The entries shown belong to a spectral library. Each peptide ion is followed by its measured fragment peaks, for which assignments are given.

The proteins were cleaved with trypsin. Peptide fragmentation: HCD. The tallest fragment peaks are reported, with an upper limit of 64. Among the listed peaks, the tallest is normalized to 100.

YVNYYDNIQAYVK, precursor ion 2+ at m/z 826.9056
153.068|9, 159.092|12, 204.134|9, 214.119|13 int(VN)
217.081|12, 219.151|11, 228.136|11 int(NI), 230.077|12 int(DN)
233.093|12, 235.144|100 a2, 240.785|8, 246.182|12 y2
250.119|24, 263.140|45 b2, 265.118|20, 293.115|15
377.182|43 b3, 378.179|10, 409.247|15 y3, 465.242|12
480.284|24 y4, 564.308|13, 591.307|10 y5-17, 608.336|25 y5
748.836|14, 863.410|11, 950.496|25 y8, 951.479|10
973.439|11, 1113.558|40 y9, 1139.527|11, 1184.510|10
1276.637|20 y10, 1390.672|27 y11
Estimated confidence: 0.99

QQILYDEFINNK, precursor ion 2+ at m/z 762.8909
159.093|21, 159.113|44, 167.082|22, 175.119|32
185.093|21, 199.181|24, 200.139|21, 211.119|16
213.088|16, 233.095|34, 239.114|52 b2-18, 240.098|83 b2-17
243.136|14, 244.093|34, 245.077|16 int(DE), 248.162|19
249.160|24, 251.103|21 int(YD-28), 257.125|65 b2, 261.092|29
261.156|39 y2, 278.113|16, 279.097|26 int(YD), 288.204|37
325.188|34, 341.146|18, 352.198|31 b3-18, 353.183|100 b3-17
358.171|31 y3-17, 370.209|26 b3, 375.199|88 y3, 392.144|16 int(DEF)
465.281|21 b4-18, 466.267|21 b4-17, 488.283|37 y4, 508.251|18
535.261|15, 555.210|19 int(YDEF), 619.318|14, 635.348|29 y5
718.400|15, 743.372|17 b6-18, 745.368|22, 753.882|36 p-18^2
862.391|17 y7-17, 872.426|22, 878.425|19, 879.425|79 y7
923.433|14, 937.405|19, 964.522|18, 964.931|15
965.503|31, 1019.485|37 b8-18, 1025.457|14 y8-17, 1036.494|18
1042.493|83 y8, 1094.544|22, 1148.558|35, 1149.579|27
1155.571|55 y9, 1241.610|15, 1268.650|43 y10, 1337.636|25
Estimated confidence: 0.99

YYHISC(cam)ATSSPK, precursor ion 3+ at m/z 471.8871
146.988|7, 147.113|21 y1, 151.358|8, 225.098|9
236.109|7, 244.166|32 y2, 262.922|68, 292.109|14
299.142|11 a2, 327.689|9, 341.885|16, 358.911|100
359.894|8, 398.267|9, 408.814|12, 418.229|8 y4
426.825|14, 464.191|18 b3, 519.277|23 y5, 544.267|9 y10^2
590.313|9 y6, 623.242|8, 662.097|8, 1128.991|8
Estimated confidence: 0.99

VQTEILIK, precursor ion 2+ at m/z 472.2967
101.071|11 imm Q, 102.055|8 imm E, 110.071|17, 117.102|73
120.081|15, 129.102|52 y1-18, 130.086|30 y1-17, 136.076|100
147.113|71 y1, 173.129|9, 175.119|9, 183.113|7
187.144|38, 194.081|12, 197.129|6, 199.181|12
200.140|11 a2, 211.108|32 b2-17, 212.106|6, 215.139|20
227.176|9, 228.134|43 b2, 231.098|19, 242.186|6 y2-18
243.135|6, 249.160|43, 250.119|12, 255.145|5
260.197|45 y2, 261.156|7, 277.155|9, 278.114|31
278.154|21, 342.133|6, 344.182|53 int(TEI), 356.218|6 int(EIL)
373.281|28 y3, 391.187|13, 391.244|8, 404.751|8
405.246|6, 413.756|29 y7-18^2, 429.272|8, 441.176|18
455.211|16, 457.266|35 int(TEIL), 486.366|17 y4, 487.300|7
526.268|5, 554.295|11, 567.312|7, 568.299|11
585.324|6, 615.409|10 y5, 616.326|14, 668.345|35
680.384|6, 716.457|98 y6, 729.422|27, 809.478|9
826.499|11 y7-18, 827.491|32 y7-17, 831.407|33, 844.518|23 y7
Estimated confidence: 0.99